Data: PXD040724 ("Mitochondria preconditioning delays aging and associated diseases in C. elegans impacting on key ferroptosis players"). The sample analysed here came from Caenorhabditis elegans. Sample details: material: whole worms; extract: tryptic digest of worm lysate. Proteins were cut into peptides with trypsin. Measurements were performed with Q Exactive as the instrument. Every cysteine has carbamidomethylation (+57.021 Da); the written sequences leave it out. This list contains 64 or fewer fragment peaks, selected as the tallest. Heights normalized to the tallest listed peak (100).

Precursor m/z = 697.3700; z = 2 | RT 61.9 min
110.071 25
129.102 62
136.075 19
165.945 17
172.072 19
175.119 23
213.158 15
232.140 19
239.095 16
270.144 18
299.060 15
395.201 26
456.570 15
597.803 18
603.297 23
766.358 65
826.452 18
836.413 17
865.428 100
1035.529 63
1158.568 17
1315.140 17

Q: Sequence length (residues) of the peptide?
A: It contains 13 residues.

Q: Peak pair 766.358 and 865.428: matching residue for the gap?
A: Spacing 99.070 -> valine (V), residue mass 99.068.

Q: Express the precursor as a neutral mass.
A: Multiplying (m/z − 1.00728) by 2 gives a neutral mass of 1392.725 Da.

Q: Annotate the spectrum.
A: y1 +R (175.119), y2 +G (232.140), y3 +Y (395.201), y5 +AH (603.297), y6 +Y (766.358), y7 +V (865.428), y9 +GL (1035.529), b3-H2O (270.144), internal-LV (213.158), immonium H (110.071), immonium Y (136.075)

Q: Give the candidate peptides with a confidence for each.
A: LSSAGLVYAHYGR
P(correct): 0.90

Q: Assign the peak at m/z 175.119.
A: At m/z 175.119: y1, corresponding to the last residue (R), charge 1+.

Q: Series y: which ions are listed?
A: y1, y2, y3, y5, y6, y7 and y9.